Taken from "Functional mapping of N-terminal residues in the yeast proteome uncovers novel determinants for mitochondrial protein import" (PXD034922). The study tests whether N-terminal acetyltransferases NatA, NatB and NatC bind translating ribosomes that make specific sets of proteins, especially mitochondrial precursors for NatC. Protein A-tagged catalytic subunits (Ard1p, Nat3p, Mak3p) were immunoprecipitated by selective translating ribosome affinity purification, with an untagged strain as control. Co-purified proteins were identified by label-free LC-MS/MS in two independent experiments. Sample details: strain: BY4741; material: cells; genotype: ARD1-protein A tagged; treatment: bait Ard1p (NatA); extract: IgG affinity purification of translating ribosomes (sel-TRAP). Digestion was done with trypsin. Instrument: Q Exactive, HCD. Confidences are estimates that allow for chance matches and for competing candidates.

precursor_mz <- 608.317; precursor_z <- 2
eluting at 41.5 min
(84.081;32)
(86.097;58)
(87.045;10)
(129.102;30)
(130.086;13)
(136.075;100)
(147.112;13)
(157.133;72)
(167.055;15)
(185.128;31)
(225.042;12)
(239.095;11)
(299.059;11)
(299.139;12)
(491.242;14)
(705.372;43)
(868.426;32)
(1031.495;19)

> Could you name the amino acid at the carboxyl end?
K (lysine).

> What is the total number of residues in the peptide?
It contains 10 residues.

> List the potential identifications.
1. ALYYTLTQDK, probability 0.99

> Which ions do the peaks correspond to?
136.08  imm Y
157.13  a2
86.10  imm L/I
705.37  y6
84.08  imm K-NH3
868.43  y7
185.13  b2
129.10  y1-H2O
1031.50  y8
491.24  y4
147.11  y1
130.09  y1-NH3

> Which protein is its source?
Translation machinery-associated protein 64 (TMA64, Q04600), residues 246 to 255.